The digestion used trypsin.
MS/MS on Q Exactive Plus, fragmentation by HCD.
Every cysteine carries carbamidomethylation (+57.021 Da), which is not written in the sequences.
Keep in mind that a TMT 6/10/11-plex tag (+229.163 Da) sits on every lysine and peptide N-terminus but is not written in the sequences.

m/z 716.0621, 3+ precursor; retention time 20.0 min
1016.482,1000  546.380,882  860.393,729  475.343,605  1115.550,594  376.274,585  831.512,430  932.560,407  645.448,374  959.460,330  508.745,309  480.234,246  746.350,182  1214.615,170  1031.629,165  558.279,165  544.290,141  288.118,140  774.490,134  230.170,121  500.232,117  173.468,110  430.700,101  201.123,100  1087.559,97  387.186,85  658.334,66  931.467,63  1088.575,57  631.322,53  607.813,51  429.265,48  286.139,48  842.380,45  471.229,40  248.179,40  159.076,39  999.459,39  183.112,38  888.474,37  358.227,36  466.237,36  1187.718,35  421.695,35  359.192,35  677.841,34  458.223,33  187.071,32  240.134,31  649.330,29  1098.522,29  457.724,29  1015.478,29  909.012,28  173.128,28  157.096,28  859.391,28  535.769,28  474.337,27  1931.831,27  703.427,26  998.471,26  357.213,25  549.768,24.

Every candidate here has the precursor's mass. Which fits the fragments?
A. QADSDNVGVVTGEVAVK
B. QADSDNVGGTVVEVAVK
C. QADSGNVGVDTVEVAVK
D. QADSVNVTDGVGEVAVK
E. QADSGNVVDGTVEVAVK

Answer: A

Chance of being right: 0.99
Marked peaks: {"376.274": "y1", "475.343": "y2", "546.380": "y3", "645.448": "y4", "774.490": "y5", "831.512": "y6", "932.560": "y7", "1031.629": "y8", "1187.718": "y10", "358.227": "b1", "429.265": "b2", "544.290": "b3", "631.322": "b4", "746.350": "b5", "860.393": "b6", "959.460": "b7", "1016.482": "b8", "1115.550": "b9", "1214.615": "b10", "842.380": "b6-H2O", "998.471": "b8-H2O", "999.459": "b8-NH3", "1098.522": "b9-NH3", "931.467": "a7", "1087.559": "a9", "157.096": "int VG", "159.076": "int TG", "173.128": "int VT-CO", "183.112": "int VT-H2O", "187.071": "int AD", "201.123": "int VT", "286.139": "int GEV", "288.118": "int TGE", "357.213": "int GVVT", "387.186": "int VTGE", "230.170": "tag ion"}